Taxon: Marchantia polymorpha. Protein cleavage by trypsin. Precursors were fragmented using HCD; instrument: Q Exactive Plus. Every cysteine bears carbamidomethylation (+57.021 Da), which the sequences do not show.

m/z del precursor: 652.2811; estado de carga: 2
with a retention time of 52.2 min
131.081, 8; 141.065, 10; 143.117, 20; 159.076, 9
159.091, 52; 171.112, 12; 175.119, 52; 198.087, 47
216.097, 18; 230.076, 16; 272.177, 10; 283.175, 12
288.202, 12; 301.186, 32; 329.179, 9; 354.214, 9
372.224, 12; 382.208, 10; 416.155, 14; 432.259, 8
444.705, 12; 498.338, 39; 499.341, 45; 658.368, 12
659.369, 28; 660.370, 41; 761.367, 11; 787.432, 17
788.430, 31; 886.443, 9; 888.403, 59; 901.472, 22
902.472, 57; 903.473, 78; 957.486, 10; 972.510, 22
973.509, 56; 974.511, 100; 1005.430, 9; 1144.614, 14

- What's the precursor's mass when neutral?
  Applying (m/z − 1.00728) × 2 yields 1302.548 Da.

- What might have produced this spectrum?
  1. NDWPEDDSGIR (99%)

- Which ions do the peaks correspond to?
  y8: 888.40
imm W: 159.09
y1: 175.12
b2: 230.08
b3: 416.16
y2: 288.20
y8++: 444.71
y4: 432.26

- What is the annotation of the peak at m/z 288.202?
  That's y2 at m/z 288.202, in other words the last 2 residues (IR), charge 1+.